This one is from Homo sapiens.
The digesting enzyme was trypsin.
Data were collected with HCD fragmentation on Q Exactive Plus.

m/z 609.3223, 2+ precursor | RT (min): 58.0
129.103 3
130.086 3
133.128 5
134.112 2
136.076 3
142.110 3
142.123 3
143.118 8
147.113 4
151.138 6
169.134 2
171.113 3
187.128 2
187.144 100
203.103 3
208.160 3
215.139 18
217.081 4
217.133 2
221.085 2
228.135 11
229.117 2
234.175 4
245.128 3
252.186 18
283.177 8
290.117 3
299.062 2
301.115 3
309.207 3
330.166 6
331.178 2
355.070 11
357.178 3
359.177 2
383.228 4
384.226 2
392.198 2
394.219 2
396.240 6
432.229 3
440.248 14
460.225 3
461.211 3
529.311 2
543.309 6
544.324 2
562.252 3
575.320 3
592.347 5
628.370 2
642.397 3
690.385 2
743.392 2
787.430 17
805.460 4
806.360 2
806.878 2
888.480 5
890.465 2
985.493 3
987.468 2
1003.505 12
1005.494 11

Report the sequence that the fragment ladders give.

The precursor at m/z 609.3223, charge 2+, has a neutral mass of 1216.630 Da.

y-ion series, C-terminus onward, starting at 19.018 (water plus a proton):
y1 151.138: +132.120 = K(+4.03)
y2 208.160: +57.022 = G
y3 309.207: +101.047 = T
y4 396.240: +87.033 = S
y5 543.309: +147.069 = F
y7 787.430: +244.121 = maybe F + P, or L/I + M; order not shown
y8 888.480: +101.050 = T
y9 1003.505: +115.025 = D
The whole peptide (MH+) lies 214.13 above the last y ion, matching maybe L/I + T; order not shown

From the N-terminus, the b series, with one proton (1.007) as its origin:
b2 215.139: +214.132 = maybe L/I + T; order not shown
b3 330.166: +115.027 = D

Result: [214.132 Da]DT[244.121 Da]FSTGK(+4.03), incomplete where a mass is shown.

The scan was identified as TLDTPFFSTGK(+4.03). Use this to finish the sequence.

214.132: TL, 214.132 by calculation
244.121: PF, 244.121 by calculation
The peptide's calculated mass is 1216.628 Da.

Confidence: confident, 99%
Ions assigned:
133.128,y1-H2O+
134.112,y1-NH3+
151.138,y1+
187.144,a2+
208.160,y2+
215.139,b2+
217.081,internal DT
217.133,internal PF-CO
229.117,internal LD
245.128,internal PF
309.207,y3+
330.166,b3+
392.198,internal PFF
394.219,y7++
396.240,y4+
543.309,y5+
787.430,y7+
888.480,y8+
985.493,y9-H2O+
1003.505,y9+